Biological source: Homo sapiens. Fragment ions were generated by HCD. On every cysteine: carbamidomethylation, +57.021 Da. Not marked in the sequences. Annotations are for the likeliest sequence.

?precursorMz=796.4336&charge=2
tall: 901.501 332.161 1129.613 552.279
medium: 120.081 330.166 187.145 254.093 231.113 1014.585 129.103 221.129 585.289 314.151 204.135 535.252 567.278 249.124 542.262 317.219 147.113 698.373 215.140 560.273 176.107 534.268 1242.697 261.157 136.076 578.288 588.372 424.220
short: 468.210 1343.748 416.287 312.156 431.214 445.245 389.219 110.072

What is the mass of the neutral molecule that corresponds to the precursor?
1590.853 Da, calculated as (m/z − 1.00728) × 2.

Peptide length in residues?
The peptide is 15 residues long.

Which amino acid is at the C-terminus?
It is lysine (K).

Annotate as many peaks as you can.
120.081 imm(F) | 129.103 y1-H2O | 147.113 y1 | 187.145 internal-TI-CO | 204.135 y2 | 215.140 internal-TI | 221.129 a2 | 231.113 b2-H2O | 249.124 b2 | 312.156 internal-TID-H2O | 317.219 y3 | 330.166 internal-TID | 332.161 b3-H2O | 416.287 y4 | 431.214 internal-TTID | 445.245 b4-H2O | 560.273 b5-H2O | 578.288 b5 | 585.289 internal-PTDATV | 588.372 y6 | 901.501 y9 | 1014.585 y10 | 1129.613 y11 | 1242.697 y12 | 1343.748 y13

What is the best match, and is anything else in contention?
{"FTTIDLPTDATVIGK": "firm, 99%"}

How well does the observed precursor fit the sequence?
The mass error is +1.4 ppm, as the calculated m/z is 796.4325.

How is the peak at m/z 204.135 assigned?
m/z 204.135 is assigned as y2, that is, the last 2 residues (GK), charge 1+.

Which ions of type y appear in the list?
y1, y2, y3, y4, y6, y9, y10, y11, y12 and y13.